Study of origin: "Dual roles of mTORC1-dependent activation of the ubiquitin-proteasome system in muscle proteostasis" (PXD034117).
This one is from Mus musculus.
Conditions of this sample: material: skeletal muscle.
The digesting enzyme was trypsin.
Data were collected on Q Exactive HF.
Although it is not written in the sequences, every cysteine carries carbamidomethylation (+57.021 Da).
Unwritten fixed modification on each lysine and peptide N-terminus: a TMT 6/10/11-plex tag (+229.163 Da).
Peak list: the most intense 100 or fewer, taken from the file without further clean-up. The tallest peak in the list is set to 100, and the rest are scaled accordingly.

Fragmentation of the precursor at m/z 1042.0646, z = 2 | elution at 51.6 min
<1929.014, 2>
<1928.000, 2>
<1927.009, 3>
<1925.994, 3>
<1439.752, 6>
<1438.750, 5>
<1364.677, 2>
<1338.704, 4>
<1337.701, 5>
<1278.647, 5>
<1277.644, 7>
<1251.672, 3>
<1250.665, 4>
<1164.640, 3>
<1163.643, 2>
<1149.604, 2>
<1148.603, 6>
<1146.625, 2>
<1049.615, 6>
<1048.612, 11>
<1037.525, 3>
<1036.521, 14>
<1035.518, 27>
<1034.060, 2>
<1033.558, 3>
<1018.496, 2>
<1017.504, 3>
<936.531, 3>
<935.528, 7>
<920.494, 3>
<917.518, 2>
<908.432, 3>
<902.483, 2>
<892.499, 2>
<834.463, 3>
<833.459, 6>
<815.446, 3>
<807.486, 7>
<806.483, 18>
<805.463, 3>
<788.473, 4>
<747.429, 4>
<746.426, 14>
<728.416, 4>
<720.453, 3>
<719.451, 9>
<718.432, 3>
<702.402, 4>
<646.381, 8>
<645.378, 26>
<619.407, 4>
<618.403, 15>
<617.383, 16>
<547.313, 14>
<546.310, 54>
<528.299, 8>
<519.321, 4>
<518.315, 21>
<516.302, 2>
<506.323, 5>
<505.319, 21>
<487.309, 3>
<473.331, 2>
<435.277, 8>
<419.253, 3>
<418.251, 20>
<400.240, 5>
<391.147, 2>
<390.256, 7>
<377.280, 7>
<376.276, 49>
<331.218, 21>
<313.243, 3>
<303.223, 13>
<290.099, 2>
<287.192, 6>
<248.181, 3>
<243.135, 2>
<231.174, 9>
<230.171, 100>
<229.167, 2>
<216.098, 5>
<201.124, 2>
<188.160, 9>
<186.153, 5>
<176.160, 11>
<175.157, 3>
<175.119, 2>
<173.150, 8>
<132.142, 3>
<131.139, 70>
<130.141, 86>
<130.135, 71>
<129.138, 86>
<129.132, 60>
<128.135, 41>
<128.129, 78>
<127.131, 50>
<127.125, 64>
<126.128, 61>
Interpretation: TSQVTSSDLESTLEK
Reliability: 0.99
Modified residues: only the fixed ones
Calculated mass: 2082.1098 Da
Mass error: +2.3 ppm
Backbone bonds with an ion: 14 of 14
Observed mass: 2082.115 Da
Order not shown by the fragments: none
Identified fragments:
126.128  tag reporter
127.125  tag reporter
127.131  tag reporter
128.129  tag reporter
128.135  tag reporter
129.132  tag reporter
129.138  tag reporter
130.135  tag reporter
130.141  tag reporter
131.139  tag reporter
132.142  tag reporter isotope
201.124  int(VT)
216.098  int(SQ)
230.171  tag ion
231.174  tag ion isotope
243.135  int(LE)
290.099  int(SSD)
303.223  a1
331.218  b1
376.276  y1
377.280  y1 isotope
390.256  a2
391.147  int(TSSD)
400.240  b2-18
418.251  b2
419.253  b2 isotope
487.309  y2-18
505.319  y2
506.323  y2 isotope
518.315  a3
519.321  a3 isotope
528.299  b3-18
546.310  b3
547.313  b3 isotope
617.383  a4
618.403  y3
619.407  y3 isotope
645.378  b4
646.381  b4 isotope
718.432  a5
719.451  y4
720.453  y4 isotope
728.416  b5-18
746.426  b5
747.429  b5 isotope
788.473  y5-18
805.463  a6
806.483  y5
807.486  y5 isotope
815.446  b6-18
833.459  b6
834.463  b6 isotope
892.499  a7
902.483  b7-18
917.518  y6-18
920.494  b7
935.528  y6
936.531  y6 isotope
1017.504  b8-18
1033.558  parent-17^2
1034.060  parent-17^2 isotope
1035.518  b8
1036.521  b8 isotope
1037.525  b8 2nd isotope
1048.612  y7
1049.615  y7 isotope
1148.603  b9
1149.604  b9 isotope
1163.643  y8
1164.640  y8 isotope
1250.665  y9
1251.672  y9 isotope
1277.644  b10
1278.647  b10 isotope
1337.701  y10
1338.704  y10 isotope
1364.677  b11
1438.750  y11
1439.752  y11 isotope